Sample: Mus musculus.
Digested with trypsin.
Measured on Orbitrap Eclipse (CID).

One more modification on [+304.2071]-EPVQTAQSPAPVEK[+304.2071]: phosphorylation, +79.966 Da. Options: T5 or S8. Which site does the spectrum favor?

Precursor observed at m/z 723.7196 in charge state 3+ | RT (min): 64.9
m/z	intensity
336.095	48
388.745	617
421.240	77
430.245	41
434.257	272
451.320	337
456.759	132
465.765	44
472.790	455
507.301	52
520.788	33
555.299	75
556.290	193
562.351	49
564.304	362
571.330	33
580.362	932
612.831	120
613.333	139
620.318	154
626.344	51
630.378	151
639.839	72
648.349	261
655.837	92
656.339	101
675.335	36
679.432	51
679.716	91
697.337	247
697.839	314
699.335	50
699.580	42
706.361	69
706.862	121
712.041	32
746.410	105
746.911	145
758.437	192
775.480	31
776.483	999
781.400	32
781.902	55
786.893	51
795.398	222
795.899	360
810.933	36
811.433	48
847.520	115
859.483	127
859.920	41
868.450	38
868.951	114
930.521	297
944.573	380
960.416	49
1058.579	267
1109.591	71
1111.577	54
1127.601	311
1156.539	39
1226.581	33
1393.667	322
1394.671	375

The evidence from y7^2 at 556.290, b6 at 930.521 and b7 at 1058.579 fits S8 and not T5. The location is S8: [+304.2071]-EPVQTAQS[+79.9663]PAPVEK[+304.2071].

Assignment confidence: 99%
Labelled peaks:
* 451.320 = y1
* 580.362 = y2
* 679.432 = y3
* 776.483 = y4
* 388.745 = y4^2
* 847.520 = y5
* 944.573 = y6
* 472.790 = y6^2
* 1111.577 = y7
* 556.290 = y7^2
* 620.318 = y8^2
* 655.837 = y9^2
* 706.361 = y10^2
* 868.450 = y13^2
* 434.257 = b1
* 630.378 = b3
* 758.437 = b4
* 859.483 = b5
* 930.521 = b6
* 1058.579 = b7
* 1393.667 = b10
* 562.351 = y2-H2O
* 507.301 = y7-H3PO4^2
* 571.330 = y8-H3PO4^2
* 1127.601 = b8-H3PO4
* 336.095 = internal S[+79.9663]PA
* 656.339 = y9^2+i
* 1394.671 = b10+i